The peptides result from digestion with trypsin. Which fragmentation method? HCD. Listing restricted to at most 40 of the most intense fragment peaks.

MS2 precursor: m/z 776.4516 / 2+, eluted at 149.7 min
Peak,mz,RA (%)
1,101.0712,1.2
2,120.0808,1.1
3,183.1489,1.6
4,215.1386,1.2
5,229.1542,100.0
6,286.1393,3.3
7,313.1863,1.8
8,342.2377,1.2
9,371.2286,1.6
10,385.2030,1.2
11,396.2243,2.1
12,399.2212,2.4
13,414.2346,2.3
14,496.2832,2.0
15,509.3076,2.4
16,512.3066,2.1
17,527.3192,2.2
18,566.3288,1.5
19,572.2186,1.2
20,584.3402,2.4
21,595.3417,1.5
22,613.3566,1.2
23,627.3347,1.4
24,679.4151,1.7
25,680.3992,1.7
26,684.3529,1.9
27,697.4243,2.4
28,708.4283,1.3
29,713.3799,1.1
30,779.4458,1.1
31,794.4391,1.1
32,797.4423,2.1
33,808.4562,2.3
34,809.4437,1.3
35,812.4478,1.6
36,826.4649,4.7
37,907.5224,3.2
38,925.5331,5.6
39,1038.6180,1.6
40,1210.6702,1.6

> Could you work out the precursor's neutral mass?
The neutral mass is 1550.889 Da, from (m/z − 1.00728) × 2.

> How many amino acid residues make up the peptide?
The peptide is 15 residues long.

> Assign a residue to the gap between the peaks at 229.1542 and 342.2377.
The gap comes to 113.0835. The residue that fits is leucine or isoleucine (L/I), residue mass 113.0841.

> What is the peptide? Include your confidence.
LAQTLGLEVLGDIPL
Probability: 0.99

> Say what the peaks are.
229.1542 is y2, 925.5331 is b9, 826.4649 is b8, 286.1393 is internal-LGD, 907.5224 is b9-H2O, 509.3076 is b5-H2O, 697.4243 is b7, 399.2212 is internal-GLEV, 584.3402 is b6, 414.2346 is b4, 808.4562 is b8-H2O, 527.3192 is b5, 396.2243 is b4-H2O, 313.1863 is b3, 680.3992 is b7-NH3, 679.4151 is b7-H2O, 1210.6702 is b12, 1038.6180 is b10, 566.3288 is b6-H2O, 809.4437 is b8-NH3, 708.4283 is y7-H2O, 101.0712 is imm Q, 215.1386 is internal-TL, 342.2377 is y3

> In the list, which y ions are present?
y2 and y3.

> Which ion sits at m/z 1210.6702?
The m/z 1210.6702 peak is b12, meaning the first 12 residues (LAQTLGLEVLGD), charge 1+.

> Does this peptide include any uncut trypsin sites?
None present.

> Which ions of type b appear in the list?
b3, b4, b5, b6, b7, b8, b9, b10 and b12.